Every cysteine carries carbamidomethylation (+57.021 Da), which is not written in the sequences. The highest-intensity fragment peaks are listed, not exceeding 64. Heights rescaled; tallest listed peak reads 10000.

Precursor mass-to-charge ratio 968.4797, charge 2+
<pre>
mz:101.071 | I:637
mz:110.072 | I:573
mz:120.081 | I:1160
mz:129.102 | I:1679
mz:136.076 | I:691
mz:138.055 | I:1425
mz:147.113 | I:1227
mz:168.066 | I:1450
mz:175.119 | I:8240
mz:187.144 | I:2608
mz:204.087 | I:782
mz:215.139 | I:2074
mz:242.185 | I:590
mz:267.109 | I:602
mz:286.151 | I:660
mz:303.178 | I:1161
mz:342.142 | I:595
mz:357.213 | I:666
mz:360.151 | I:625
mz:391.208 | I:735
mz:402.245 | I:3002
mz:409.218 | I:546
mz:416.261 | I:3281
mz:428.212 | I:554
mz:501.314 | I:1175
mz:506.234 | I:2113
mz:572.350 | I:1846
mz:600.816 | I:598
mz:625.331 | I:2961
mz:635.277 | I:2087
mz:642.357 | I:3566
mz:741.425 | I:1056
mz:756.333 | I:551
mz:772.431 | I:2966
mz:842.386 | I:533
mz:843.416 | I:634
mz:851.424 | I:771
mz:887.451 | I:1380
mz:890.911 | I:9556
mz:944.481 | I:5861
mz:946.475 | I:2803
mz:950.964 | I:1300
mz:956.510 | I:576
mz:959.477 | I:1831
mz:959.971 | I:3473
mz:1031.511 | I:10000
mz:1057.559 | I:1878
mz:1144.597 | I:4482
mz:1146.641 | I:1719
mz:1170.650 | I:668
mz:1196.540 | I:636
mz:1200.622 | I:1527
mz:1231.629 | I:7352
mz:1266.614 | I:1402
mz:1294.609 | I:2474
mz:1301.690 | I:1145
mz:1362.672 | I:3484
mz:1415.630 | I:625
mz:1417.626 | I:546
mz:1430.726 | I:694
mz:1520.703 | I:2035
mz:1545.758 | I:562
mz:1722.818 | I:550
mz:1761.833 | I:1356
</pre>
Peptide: TLSGSQMSLSGDAEAVQVR
Match confidence: fairly confident, 95%
Could also be: none
Mods: none
Molecular formula: C78H134N24O31S
Calculated monoisotopic mass: 1934.9368 Da
Precursor error: +4.2 ppm
Cleavages seen: 12 of 18
Protein match: Synaptotagmin-like protein 1 (SYTL1, Q8IYJ3)
Position in protein: 249-267
Taxon: Homo sapiens
Measured neutral mass: 1934.945 Da
Fragment assignments: y1 175.119; y3 402.245; y4 501.314; y5 572.350; y7 772.431; y8 887.451; y9 944.481; y10 1031.511; y11 1144.597; y12 1231.629; y13 1362.672; b2 215.139; b18 1761.833; b5-H2O 428.212; b15-H2O 1417.626; a2 187.144; precursor-H2O++ 959.477; precursor-NH3++ 959.971; internal-SGSQ 360.151; Imm-Q 101.071

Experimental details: The sample was obtained from Homo sapiens. Recorded for this sample: material: bladder tissue; method: LC-MS/MS, Q Exactive HF. Fragmentation method: HCD.